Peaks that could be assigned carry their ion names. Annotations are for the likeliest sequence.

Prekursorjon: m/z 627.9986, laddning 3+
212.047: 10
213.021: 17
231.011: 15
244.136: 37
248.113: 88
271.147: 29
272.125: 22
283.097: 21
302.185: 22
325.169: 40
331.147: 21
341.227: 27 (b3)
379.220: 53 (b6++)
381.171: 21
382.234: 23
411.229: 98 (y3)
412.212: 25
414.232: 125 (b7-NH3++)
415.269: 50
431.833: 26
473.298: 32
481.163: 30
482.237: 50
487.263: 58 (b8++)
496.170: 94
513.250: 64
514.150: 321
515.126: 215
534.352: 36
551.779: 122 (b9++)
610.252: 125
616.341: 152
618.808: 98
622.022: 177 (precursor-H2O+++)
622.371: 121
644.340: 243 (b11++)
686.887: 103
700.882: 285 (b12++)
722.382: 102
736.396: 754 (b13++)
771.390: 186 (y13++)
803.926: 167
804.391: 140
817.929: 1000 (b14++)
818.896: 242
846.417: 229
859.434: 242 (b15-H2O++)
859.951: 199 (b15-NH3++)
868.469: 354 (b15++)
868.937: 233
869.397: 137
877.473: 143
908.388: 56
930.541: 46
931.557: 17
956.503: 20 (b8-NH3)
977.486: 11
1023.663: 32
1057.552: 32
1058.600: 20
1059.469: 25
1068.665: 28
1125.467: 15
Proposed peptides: {"ALRPYRSEEANIAYTK": 0.99}
Modified residues: none | Formula: C83H132N24O26 | Precursor error: -0.3 ppm | Intensity explained: 52% | Species: Acidithiobacillus caldus | Order not fixed by the main ion series: A1-R3, P4-R6, S7-E8, A10-N11

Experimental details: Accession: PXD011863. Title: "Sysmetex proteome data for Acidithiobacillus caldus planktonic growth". The sample analysed here came from Acidithiobacillus caldus. Part of a biomining project studying planktonic and mineral-attached (biofilm) cells of acidophilic bacteria during chalcopyrite bioleaching, alone or in combinations and inoculation orders. This dataset holds proteomes of planktonic Acidithiobacillus caldus cells. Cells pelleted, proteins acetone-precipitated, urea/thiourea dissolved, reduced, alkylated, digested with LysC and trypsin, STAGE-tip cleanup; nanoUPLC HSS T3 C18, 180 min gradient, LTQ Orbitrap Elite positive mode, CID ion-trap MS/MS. Recorded for this sample: material: planktonic cells. The sample was digested using trypsin. The spectra were recorded on LTQ Orbitrap Elite. The peak lists were processed by MaxQuant, which moves fragments of known charge to their 1+ m/z.